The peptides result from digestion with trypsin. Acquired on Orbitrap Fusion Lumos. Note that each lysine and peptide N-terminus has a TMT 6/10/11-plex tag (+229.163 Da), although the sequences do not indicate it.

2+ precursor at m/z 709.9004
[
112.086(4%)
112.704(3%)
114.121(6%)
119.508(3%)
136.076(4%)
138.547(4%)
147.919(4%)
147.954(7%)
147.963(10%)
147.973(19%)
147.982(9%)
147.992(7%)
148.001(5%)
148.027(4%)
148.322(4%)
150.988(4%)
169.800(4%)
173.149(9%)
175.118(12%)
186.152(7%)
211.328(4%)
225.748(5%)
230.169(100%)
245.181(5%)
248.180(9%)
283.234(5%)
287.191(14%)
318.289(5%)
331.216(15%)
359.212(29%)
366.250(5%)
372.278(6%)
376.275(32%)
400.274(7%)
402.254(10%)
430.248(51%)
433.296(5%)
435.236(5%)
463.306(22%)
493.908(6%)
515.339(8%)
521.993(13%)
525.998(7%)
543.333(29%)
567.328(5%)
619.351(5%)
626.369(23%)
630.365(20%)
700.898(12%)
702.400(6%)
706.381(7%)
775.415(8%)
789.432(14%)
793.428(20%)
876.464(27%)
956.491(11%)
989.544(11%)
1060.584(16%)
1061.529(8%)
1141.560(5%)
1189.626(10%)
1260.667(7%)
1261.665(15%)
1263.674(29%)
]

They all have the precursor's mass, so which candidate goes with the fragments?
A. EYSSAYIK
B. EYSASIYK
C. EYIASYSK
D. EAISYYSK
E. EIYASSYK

D: EAISYYSK. b and y ions matched: 3 for A, 3 for B, 7 for C, 13 for D and 5 for E.

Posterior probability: 99%
Peaks accounted for: 230.169: intact tag, 430.248: b_2, 376.275: y_1, 359.212: b_1, 543.333: b_3, 876.464: y_5, 626.369: y_3, 463.306: y_2, 793.428: b_5, 630.365: b_4, 1060.584: y_7, 331.216: a_1, 789.432: y_4, 700.898: precursor-H2O 2+, 956.491: b_6, 989.544: y_6, 402.254: a_2, 515.339: a_3, 775.415: b_5-H2O, 136.076: imm. Y